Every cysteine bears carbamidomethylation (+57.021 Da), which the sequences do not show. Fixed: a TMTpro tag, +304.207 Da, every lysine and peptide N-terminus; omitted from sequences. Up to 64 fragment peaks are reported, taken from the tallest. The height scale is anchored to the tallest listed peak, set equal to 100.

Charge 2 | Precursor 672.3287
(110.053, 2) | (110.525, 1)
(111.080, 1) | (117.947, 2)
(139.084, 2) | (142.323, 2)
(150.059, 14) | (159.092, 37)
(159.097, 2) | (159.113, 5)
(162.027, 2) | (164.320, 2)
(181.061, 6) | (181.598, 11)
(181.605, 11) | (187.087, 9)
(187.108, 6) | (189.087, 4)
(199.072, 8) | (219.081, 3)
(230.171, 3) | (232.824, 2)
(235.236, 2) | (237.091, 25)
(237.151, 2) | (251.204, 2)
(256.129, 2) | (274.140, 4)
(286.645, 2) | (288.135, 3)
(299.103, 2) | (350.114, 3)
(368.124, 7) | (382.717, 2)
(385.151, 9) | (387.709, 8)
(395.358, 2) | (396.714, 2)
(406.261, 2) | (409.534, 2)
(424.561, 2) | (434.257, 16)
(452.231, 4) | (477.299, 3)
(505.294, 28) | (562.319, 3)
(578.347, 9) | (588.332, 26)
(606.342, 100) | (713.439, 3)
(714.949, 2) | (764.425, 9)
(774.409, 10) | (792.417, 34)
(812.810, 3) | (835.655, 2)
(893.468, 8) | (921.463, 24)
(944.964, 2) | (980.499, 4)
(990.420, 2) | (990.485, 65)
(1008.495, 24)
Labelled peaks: {"150.059": "y1 +M", "237.091": "y2 +S", "434.257": "b1 +E", "505.294": "b2 +A", "606.342": "b3 +T", "792.417": "b4 +W", "921.463": "b5 +E", "1008.495": "b6 +S", "219.081": "y2-18", "588.332": "b3-18", "774.409": "b4-18", "990.485": "b6-18", "406.261": "a1", "477.299": "a2", "578.347": "a3", "764.425": "a4", "893.468": "a5", "980.499": "a6", "159.113": "int SV-28", "187.108": "int SV", "256.129": "int SVS-18", "274.140": "int SVS", "288.135": "int TW", "159.092": "Imm-W"}
Peptide call: EATWESVSM
How sure: 99%
Modifications: only the fixed ones
Elemental formula: C52[13C]7H91N11[15N]2O20S
Monoisotopic mass: 1342.6400 Da
Error: +2.1 ppm
Bonds covered: 8 of 8
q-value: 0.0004
Source protein: ATP-dependent 6-phosphofructokinase, muscle type (Pfkm, P47857)
Neutral mass: 1342.643 Da

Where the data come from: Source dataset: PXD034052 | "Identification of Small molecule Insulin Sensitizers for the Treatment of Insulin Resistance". The sample was obtained from Mus musculus. Reduction, alkylation, SP3 cleanup, trypsin/Lys-C digestion, TMTpro-16plex labelling, pooling, basic pH reverse-phase fractionation (24 fractions, 12 analysed), stage-tip desalting, LC-MS/MS on Orbitrap Eclipse. Recorded for this sample: multiplex: pooled TMTpro-16plex channels of mixed experimental conditions. Enzyme: trypsin. Fragmentation: HCD; instrument: Orbitrap Eclipse.